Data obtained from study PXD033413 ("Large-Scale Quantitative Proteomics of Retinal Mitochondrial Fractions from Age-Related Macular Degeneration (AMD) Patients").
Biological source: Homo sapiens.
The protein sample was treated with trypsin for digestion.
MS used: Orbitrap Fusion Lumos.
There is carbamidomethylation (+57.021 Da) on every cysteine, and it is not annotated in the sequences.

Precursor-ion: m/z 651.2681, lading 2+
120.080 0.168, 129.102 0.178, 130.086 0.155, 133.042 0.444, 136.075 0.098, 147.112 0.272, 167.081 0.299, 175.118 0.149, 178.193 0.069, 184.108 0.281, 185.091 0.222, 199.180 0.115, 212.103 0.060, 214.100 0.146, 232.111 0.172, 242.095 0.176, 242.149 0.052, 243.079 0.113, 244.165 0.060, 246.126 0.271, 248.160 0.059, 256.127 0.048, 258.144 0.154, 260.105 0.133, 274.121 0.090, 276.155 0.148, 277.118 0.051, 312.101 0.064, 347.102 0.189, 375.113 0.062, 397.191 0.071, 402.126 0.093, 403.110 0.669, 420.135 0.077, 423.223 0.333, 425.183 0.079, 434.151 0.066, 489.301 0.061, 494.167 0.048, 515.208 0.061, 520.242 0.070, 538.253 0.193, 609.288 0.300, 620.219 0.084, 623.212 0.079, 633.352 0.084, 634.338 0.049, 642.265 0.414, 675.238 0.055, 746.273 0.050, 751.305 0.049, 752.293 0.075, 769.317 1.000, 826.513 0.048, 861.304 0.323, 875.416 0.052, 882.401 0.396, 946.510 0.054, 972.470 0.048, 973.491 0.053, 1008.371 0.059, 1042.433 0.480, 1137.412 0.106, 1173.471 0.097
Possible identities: {"QMCICADFEK": "99%"}
PTMs: only the fixed ones
Formula: C53H84N14O18S3
Calculated monoisotopic mass: 1300.5250 Da
Precursor mass error: -2.6 ppm
Intensity explained: 75%
Protein: Aspartate--tRNA ligase, cytoplasmic (DARS1, P14868)
Taxon: Homo sapiens
Precursor neutral mass: 1300.522 Da
Order not fixed by the main ion series: none
Identified fragments:
immonium F: 120.080
y1-H2O: 129.102
y1-NH3: 130.086
immonium C(cam): 133.042
y1: 147.112
a2: 232.111
b2-H2O: 242.095
b2-NH3: 243.079
int. CI-CO: 246.126
y2-H2O: 258.144
b2: 260.105
int. CI: 274.121
y2: 276.155
int. FE: 277.118
int. CAD: 347.102
b3-H2O: 402.126
b3-NH3: 403.110
b3: 420.135
y3: 423.223
int. CIC: 434.151
int. CADF: 494.167
b4-H2O: 515.208
y4-H2O: 520.242
y4: 538.253
y5: 609.288
p-H2O^2: 642.265
b5-H2O: 675.238
b6-H2O: 746.273
y6-H2O: 751.305
y6-NH3: 752.293
y6: 769.317
b7-H2O: 861.304
y7: 882.401
b8-H2O: 1008.371
y8: 1042.433
b9-H2O: 1137.412
y9: 1173.471